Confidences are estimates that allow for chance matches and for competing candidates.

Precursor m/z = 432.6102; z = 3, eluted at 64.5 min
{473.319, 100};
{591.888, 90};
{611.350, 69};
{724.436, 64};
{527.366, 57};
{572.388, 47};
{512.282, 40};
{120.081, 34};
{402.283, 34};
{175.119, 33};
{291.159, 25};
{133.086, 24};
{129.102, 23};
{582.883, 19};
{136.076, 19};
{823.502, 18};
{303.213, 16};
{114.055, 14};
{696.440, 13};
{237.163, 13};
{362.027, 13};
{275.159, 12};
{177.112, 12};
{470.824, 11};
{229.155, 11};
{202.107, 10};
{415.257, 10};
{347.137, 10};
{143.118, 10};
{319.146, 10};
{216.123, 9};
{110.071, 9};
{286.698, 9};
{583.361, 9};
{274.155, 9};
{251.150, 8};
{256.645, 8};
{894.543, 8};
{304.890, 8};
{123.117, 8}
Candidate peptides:
1. (ac)-AELRVLVAVKR, 0.99
Chemical formula: C58H106N18O15; Theoretical neutral mass: 1294.8085 Da; Mass error: +0.2 ppm; Explained intensity: 70%; Bonds covered: 10 of 10; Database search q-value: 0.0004; Organism: Homo sapiens
Annotation: y4 at 473.319 | y10(2+) at 591.888 | b5 at 611.350 | b6 at 724.436 | y9(2+) at 527.366 | y5 at 572.388 | b4 at 512.282 | y3 at 402.283 | y1 at 175.119 | y10-H2O(2+) at 582.883 | b7 at 823.502 | y2 at 303.213 | b1 at 114.055 | a6 at 696.440 | y4(2+) at 237.163 | y8(2+) at 470.824 | y5(2+) at 286.698 | b4(2+) at 256.645 | b8 at 894.543

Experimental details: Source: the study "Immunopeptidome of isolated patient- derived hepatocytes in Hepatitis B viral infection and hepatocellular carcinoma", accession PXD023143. The sample derives from Homo sapiens. Sample details: extract: HLA-I bound peptides (immunoprecipitation). The peptides were measured without protease digestion. Note that the data were acquired on Orbitrap Fusion Lumos with HCD fragmentation.